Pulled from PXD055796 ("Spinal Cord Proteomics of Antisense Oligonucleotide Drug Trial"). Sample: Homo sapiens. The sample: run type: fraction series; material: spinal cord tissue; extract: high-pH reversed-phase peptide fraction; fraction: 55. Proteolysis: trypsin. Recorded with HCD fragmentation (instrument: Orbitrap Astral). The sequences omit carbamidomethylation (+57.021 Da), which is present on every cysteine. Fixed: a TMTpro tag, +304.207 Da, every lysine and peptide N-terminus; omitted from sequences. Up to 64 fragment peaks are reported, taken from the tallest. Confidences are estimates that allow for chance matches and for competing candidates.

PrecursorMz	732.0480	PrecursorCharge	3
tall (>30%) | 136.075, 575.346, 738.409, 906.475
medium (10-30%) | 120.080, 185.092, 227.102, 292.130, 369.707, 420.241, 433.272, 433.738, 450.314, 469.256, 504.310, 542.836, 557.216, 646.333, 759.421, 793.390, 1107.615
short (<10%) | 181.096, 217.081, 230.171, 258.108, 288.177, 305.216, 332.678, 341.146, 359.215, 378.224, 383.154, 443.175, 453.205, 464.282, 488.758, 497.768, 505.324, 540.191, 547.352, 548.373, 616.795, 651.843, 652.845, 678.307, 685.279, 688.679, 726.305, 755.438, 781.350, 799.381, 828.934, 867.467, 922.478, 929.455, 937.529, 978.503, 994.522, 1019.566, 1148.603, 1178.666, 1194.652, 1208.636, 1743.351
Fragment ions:
* 929.455 = y8
* 433.272 = b1 +Q
* 504.310 = b2 +A
* 575.346 = b3 +A
* 738.409 = b4 +Y
* 994.522 = b7 +QAG
* 1107.615 = b8 +L
* 547.352 = a3
* 341.146 = internal-PEN
* 557.216 = internal-PENSE
* 685.279 = internal-PENSEQ
* 136.075 = immonium Y
* 305.216 = tag ion
Candidate peptides:
1) QAAYQAGLASPENSEQLI	90%
Calculated monoisotopic mass: 2193.1238 Da
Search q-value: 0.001
Taxon: Homo sapiens
Measured neutral mass: 2193.122 Da
Cleavage: one end was not made by the enzyme